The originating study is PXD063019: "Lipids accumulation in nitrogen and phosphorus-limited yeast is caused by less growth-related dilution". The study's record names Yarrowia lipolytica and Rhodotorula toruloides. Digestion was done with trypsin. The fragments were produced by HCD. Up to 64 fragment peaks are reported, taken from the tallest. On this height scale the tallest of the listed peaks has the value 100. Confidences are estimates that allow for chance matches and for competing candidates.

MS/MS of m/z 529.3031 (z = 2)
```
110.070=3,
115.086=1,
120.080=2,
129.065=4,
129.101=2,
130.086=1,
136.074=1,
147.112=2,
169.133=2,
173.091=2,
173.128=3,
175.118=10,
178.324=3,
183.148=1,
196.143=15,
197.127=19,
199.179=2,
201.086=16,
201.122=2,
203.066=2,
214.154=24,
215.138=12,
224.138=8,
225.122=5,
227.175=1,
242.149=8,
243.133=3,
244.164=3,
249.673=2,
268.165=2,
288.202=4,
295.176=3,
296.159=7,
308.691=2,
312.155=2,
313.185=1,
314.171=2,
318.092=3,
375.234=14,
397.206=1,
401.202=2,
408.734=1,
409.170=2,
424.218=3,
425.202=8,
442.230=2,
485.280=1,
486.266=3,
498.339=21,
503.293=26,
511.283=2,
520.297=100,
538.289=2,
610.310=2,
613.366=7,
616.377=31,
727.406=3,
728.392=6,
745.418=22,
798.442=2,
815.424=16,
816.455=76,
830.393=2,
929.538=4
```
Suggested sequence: QIAEIQSLR 99%
Mods: none
Elemental formula: C45H80N14O15
Theoretical neutral mass: 1056.5928 Da
Precursor error: -1.0 ppm
Share of listed intensity explained: 76%
Cleavages seen: 8 of 8
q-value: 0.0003
Observed mass: 1056.592 Da
Residues whose order the peaks leave open: none
Peaks accounted for: parent-H2O++ 520.297, y7 816.455, y5 616.377, y4 503.293, a2 214.154, y6 745.418, internal AE 201.086, y3 375.234, internal EI-CO 215.138, y1 175.118, b2-H2O 224.138, b4-NH3 425.202, b2 242.149, b3-NH3 296.159, y6-NH3 728.392, b2-NH3 225.122, y8 929.538, y2 288.202, y4-NH3 486.266, y6-H2O 727.406, internal EI 243.133, internal SL-CO 173.128, b3-H2O 295.176, b4-H2O 424.218, y5++ 308.691, internal SL 201.122, internal AE-CO 173.091, y7-H2O 798.442, b5-NH3 538.289, internal IAE 314.171, b4 442.230, y7++ 408.734, b3 313.185, y4-H2O 485.280